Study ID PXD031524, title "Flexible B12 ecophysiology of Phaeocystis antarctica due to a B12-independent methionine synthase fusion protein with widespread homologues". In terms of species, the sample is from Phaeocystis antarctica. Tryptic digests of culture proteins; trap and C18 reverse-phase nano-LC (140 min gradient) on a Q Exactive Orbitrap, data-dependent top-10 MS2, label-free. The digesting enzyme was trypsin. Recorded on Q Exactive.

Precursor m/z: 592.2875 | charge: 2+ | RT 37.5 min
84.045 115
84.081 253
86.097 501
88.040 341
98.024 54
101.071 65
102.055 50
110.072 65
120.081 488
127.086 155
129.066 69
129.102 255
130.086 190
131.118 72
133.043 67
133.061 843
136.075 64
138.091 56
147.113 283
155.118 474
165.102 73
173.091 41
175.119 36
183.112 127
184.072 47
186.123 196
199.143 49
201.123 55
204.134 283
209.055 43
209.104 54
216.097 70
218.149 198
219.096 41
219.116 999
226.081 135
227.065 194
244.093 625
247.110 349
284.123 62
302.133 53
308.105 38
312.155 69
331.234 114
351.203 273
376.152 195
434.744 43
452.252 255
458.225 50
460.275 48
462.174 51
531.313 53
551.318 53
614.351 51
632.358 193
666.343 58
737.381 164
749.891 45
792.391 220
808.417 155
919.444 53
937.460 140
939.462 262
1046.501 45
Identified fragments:
- 84.045: imm(E-H2O)
- 84.081: imm(K-NH3)
- 88.040: imm(D)
- 102.055: imm(E)
- 120.081: imm(F)
- 129.102: y1-H2O
- 130.086: y1-NH3
- 147.113: y1
- 183.112: b2-CH4SO
- 186.123: y2-H2O
- 204.134: y2
- 219.116: a2
- 247.110: b2
- 312.155: b3-CH4SO
- 351.203: y3
- 376.152: b3
- 452.252: y4
- 551.318: y5
- 666.343: y6
- 737.381: y7
- 808.417: y8
- 919.444: y9-H2O
- 937.460: y9
Proposed peptide: M(+15.99)VEAADVTFGK
Est. probability: 99%
PTMs: oxidation on M1
Monoisotopic mass: 1182.5591 Da
Mass error: +1.2 ppm
Matched intensity: 49%
Bond coverage: 9 of 10
Protein: Plasma membrane ATPase (PANT1444_LOCUS19068, A0A7S0I0Q1)
Residues: 462-472
Species: Phaeocystis antarctica
Neutral mass: 1182.560 Da
Order taken from the database: M1-V2